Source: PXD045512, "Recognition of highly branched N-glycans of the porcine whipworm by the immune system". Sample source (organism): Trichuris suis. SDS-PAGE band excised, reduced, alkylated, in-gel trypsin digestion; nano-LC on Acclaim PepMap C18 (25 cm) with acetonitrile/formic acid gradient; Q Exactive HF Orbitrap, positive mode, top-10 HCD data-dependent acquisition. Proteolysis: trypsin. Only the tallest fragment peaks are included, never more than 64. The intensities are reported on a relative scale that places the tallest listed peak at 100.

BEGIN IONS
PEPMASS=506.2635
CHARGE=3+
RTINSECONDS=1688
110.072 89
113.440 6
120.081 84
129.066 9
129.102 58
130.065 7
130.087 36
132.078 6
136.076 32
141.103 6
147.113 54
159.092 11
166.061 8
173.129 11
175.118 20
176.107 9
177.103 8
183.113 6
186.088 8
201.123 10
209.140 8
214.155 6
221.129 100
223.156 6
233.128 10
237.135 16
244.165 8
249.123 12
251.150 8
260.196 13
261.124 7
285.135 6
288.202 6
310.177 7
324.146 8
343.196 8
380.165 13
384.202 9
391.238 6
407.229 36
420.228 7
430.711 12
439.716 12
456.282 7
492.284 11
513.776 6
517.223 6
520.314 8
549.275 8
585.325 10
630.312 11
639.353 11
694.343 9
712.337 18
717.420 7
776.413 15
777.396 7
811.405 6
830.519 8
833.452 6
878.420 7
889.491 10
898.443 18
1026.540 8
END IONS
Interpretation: TFNQHLHFTMIK (prob. 99%)
Mass error: +2.0 ppm | Matched intensity: 58% | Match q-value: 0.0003 | Stretches of unproven order: T1-F2, N3-Q4
Peaks accounted for: immonium H 110.072, immonium F 120.081, y1-H2O 129.102, y1-NH3 130.087, y1 147.113, a2 221.129, int(HL-CO) 223.156, b2 249.123, int(HL) 251.150, y2 260.196, int(HF) 285.135, int(NQH) 380.165, y3 391.238, b7-H2O++ 430.711, b7++ 439.716, y4 492.284, y8++ 513.776, int(HFTM) 517.223, y5 639.353, y6 776.413, b7 878.420, y7 889.491, y8 1026.540